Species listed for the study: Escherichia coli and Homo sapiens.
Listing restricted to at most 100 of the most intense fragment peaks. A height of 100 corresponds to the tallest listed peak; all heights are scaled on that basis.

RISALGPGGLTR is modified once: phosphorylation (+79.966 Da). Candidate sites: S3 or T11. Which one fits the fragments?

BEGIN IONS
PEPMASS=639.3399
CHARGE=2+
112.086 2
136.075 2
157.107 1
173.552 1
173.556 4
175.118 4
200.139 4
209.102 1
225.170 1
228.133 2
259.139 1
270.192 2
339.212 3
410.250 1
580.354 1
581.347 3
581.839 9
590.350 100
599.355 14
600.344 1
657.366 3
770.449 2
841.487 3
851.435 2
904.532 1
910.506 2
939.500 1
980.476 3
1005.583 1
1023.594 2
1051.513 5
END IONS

Take y7 at 657.366, y8 at 770.449 and y9 at 841.487: this evidence fits S3 and not T11. S3 is the modified position, so the peptide reads RIS(+79.97)ALGPGGLTR.

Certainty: very high
Fragment annotation: [(112.09, "imm R-NH3"), (157.11, "y1-H2O"), (175.12, "y1"), (228.13, "int. GGL"), (259.14, "y2-NH3"), (270.19, "b2"), (339.21, "b3-H3PO4"), (410.25, "b4-H3PO4"), (580.35, "b6-H3PO4"), (590.35, "precursor-H3PO4^2"), (600.34, "y6"), (657.37, "y7"), (770.45, "y8"), (841.49, "y9"), (904.53, "b10-H3PO4"), (910.51, "y10-H3PO4"), (1005.58, "b11-H3PO4"), (1023.59, "y11-H3PO4")]